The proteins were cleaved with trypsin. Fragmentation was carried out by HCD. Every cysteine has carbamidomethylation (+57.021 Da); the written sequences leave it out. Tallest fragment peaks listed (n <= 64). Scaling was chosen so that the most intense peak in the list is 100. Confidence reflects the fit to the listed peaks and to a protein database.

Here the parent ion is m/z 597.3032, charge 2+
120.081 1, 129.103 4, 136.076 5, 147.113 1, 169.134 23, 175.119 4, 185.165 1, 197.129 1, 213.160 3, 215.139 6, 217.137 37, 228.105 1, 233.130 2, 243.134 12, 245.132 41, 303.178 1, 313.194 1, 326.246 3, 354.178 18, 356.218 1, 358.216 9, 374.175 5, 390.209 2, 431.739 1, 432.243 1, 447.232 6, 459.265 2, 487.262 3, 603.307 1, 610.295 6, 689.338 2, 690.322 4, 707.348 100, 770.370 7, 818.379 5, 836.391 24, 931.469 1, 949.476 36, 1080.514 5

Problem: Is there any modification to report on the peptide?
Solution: No.

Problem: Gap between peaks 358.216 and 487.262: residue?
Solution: The gap amounts to 129.046; the matching residue is glutamate (E) at residue mass 129.043.

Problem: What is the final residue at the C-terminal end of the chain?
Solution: Arginine [R].

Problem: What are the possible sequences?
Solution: LMLEPYGSQR
Match confidence: 99%

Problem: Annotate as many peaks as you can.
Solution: 707.348 y6+ | 245.132 b2+ | 217.137 a2+ | 949.476 y8+ | 836.391 y7+ | 354.178 y6++ | 243.134 internal LE | 358.216 b3+ | 447.232 y4+ | 610.295 y5+ | 215.139 internal LE-CO | 374.175 internal MLE | 1080.514 y9+ | 136.076 imm(Y) | 818.379 y7-H2O+ | 690.322 y6-NH3+ | 175.119 y1+ | 487.262 b4+ | 459.265 a4+ | 689.338 y6-H2O+ | 390.209 y3+ | 931.469 y8-H2O+ | 303.178 y2+

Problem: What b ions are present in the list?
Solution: b2, b3 and b4.

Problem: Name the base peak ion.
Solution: m/z 707.348 = y6+; the last 6 residues (PYGSQR), charge 1+.

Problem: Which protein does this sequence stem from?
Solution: Mediator of RNA polymerase II transcription subunit 13 (MED13, Q9UHV7), residues 1358 to 1367.

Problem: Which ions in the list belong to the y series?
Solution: y1, y2, y3, y4, y5, y6, y7, y8 and y9.